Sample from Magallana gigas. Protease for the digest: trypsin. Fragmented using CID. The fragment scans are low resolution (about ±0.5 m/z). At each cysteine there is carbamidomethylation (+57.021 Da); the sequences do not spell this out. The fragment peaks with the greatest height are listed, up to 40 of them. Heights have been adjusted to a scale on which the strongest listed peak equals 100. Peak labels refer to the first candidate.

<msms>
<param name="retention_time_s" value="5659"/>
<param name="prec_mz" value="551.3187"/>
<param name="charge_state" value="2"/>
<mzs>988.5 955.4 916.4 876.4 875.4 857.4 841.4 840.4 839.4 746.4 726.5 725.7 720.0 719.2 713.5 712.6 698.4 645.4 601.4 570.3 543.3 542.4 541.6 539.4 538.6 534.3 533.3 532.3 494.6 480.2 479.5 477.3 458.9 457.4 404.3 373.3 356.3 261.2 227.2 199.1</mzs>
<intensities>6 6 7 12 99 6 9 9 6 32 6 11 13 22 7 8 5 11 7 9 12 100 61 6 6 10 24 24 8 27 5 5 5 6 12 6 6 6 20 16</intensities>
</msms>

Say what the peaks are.
542.4 [precursor-H2O++]; 875.4 [y7]; 746.4 [y6]; 532.3 [y4]; 227.2 [b2]; 199.1 [a2]; 876.4 [y7 M+1]; 404.3 [y3]; 645.4 [y5]; 570.3 [b5]; 988.5 [y8]; 857.4 [y7-H2O]; 356.3 [b3]; 955.4 [b8]; 457.4 [b4]; 698.4 [b6]

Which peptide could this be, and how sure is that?
  ILETLQWAK, almost certain

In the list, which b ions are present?
b2, b3, b4, b5, b6 and b8.

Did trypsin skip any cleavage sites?
Count: 0.

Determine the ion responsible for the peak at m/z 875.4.
For m/z 875.4, the assignment is y7: the last 7 residues (ETLQWAK), charge 1+.

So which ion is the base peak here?
Peak at m/z 542.4, assigned precursor-H2O++: the whole peptide after loss of water.